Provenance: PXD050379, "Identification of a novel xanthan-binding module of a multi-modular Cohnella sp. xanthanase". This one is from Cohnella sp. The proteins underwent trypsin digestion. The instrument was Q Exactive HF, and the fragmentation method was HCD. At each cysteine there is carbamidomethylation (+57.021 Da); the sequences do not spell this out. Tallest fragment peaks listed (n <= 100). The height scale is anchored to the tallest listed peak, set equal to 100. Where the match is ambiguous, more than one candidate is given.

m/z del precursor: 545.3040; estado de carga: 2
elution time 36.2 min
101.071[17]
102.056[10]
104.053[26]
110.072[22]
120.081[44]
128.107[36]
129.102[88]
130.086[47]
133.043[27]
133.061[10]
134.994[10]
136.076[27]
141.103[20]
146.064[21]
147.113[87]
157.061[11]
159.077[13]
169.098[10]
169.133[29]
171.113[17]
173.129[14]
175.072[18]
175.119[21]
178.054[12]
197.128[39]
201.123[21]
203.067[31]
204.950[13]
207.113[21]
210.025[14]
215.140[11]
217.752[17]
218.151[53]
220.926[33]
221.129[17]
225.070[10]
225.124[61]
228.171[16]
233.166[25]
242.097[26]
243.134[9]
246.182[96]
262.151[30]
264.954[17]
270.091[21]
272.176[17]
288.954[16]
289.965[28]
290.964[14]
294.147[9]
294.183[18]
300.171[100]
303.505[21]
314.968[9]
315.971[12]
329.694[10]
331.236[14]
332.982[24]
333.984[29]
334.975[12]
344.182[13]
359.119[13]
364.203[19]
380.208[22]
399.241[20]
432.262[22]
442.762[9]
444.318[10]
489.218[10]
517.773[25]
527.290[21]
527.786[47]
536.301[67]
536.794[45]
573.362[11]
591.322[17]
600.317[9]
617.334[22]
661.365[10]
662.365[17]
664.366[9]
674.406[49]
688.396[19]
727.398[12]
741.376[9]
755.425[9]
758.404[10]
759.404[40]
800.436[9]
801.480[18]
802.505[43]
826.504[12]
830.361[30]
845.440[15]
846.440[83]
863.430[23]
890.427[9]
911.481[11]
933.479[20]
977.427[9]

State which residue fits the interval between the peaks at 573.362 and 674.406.
Observed 101.044, residue mass 101.048, matched to threonine (T).

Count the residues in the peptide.
9 residues.

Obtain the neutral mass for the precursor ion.
Taking the proton mass 1.00728 off the m/z and then multiplying by 2 gives 1088.593 Da.

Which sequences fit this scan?
#1 (+42.01)-MNKTELIAK: firm

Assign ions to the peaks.
129.10 is y1-H2O+, 147.11 is y1+, 536.30 is parent-H2O++, 218.15 is y2+, 674.41 is y6+, 130.09 is y1-NH3+, 536.79 is parent-NH3++, 802.51 is y7+, 104.05 is Imm-M, 201.12 is y2-NH3+, 146.06 is a1+, 270.09 is b2-H2O+, 331.24 is y3+, 344.18 is int TEL, 573.36 is y5+, 102.06 is Imm-E, 444.32 is y4+

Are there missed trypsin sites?
Yes, 1: after K3.

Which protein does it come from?
DNA-binding protein HU-beta (DFP98_13323, A0A3D9IAE1, Cohnella phaseoli), residues 1 to 9 (shared; other genes: 1).